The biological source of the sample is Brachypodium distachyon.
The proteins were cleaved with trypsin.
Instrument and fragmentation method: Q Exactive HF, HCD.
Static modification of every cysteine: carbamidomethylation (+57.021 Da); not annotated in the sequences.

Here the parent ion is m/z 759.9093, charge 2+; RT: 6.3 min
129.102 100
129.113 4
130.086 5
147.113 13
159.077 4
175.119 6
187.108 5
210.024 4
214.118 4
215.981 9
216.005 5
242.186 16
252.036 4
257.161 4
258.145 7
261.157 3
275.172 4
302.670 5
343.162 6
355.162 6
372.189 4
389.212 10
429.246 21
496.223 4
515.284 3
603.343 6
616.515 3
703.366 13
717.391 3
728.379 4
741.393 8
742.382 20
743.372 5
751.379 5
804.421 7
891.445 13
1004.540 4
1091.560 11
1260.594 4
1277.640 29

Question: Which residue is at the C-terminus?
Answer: Lysine, i.e. K.

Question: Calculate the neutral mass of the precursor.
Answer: Evaluating 2 × (m/z − 1.00728) gives 1517.804 Da.

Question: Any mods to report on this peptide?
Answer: No modifications to list.

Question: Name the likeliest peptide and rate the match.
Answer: IKGESLSSNTLNQK, 0.99

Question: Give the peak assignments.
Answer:
y1-H2O+: 129.102
y12+: 1277.640
b2+: 242.186
y8+: 891.445
y1+: 147.113
y13++: 703.366
y10+: 1091.560
y3+: 389.212
y7+: 804.421
y2-NH3+: 258.145
y5+: 603.343
y1-NH3+: 130.086
y3-NH3+: 372.189
y12-NH3+: 1260.594
y9+: 1004.540
y2-H2O+: 257.161
y2+: 275.172
b5+: 515.284
y6+: 717.391